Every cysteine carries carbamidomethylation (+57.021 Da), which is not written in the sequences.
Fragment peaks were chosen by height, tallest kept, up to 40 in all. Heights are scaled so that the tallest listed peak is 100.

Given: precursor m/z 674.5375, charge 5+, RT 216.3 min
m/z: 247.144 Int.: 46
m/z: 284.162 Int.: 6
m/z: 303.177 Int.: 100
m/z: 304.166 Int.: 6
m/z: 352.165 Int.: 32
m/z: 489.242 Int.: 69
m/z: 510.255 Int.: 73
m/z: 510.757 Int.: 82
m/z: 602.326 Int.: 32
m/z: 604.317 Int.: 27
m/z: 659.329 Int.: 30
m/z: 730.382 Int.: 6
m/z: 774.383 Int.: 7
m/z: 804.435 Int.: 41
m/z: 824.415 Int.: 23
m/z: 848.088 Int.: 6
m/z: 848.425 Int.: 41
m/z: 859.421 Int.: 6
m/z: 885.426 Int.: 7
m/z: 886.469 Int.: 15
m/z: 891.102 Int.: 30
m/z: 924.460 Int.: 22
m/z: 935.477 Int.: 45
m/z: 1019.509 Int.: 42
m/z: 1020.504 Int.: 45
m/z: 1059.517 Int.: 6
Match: FVGFFVEAGLDLDGKDEHGKTFVEQIADQR as its M+1 isotope, probable
Mods: none
Backbone bonds with an ion: 10 of 29
Protein match: Aminopeptidase (PP_0750, Q88PU8)
Observed mass: 3367.651 Da (M+1 peak)
Order taken from the database: F1-V2, F4-V6, G9-V23, A27-D28, Q29-R30
Marked peaks: b_2 = 247.14 | y_2 = 303.18 | b_3 = 304.17 | GFF internal = 352.17 | y_4 = 489.24 | y_5 = 602.33 | y_6 = 730.38 | y_22^3 = 824.42 | y_23^3 = 848.09 | y_23^3 M+1 = 848.43 | y_7 = 859.42 | y_24^3 = 891.10

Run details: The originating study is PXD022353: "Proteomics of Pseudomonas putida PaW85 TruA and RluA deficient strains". The material is from Pseudomonas putida KT2440. Digestion: trypsin. The mass spectrometer was LTQ Orbitrap XL.